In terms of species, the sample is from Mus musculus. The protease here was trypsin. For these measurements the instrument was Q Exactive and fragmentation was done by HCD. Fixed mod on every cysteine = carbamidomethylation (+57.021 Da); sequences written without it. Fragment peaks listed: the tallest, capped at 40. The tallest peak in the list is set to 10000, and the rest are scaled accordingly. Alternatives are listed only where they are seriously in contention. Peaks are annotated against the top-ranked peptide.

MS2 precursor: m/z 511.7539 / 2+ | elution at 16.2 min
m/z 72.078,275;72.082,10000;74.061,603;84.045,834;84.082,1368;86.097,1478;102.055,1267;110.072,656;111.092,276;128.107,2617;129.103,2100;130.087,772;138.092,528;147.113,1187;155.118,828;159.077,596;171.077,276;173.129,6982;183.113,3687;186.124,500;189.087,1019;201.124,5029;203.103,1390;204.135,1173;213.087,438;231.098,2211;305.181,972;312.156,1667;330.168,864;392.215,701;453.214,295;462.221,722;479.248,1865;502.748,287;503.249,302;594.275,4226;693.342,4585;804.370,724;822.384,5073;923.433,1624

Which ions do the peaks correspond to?
y1+ (147.113); y2+ (204.135); y3+ (305.181); y4+ (392.215); y5+ (479.248); y6+ (594.275); y7+ (693.342); y8+ (822.384); y9+ (923.433); y9++ (462.221); b2+ (201.124); b3+ (330.168); y1-H2O+ (129.103); y1-NH3+ (130.087); y2-H2O+ (186.124); y8-H2O+ (804.370); y9-H2O++ (453.214); b2-H2O+ (183.113); b3-H2O+ (312.156); a2+ (173.129); precursor-H2O++ (502.748); internal TG (159.077); internal ST-H2O (171.077); internal ST (189.087); internal TE-CO (203.103); internal TE-H2O (213.087); internal TE (231.098); V immonium (72.082); T immonium (74.061); E-H2O immonium (84.045); K-NH3 immonium (84.082); E immonium (102.055); precursor-H2O++ isotope (503.249)

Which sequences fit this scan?
VTEVDSSTGK, 99%

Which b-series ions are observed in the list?
b2 and b3.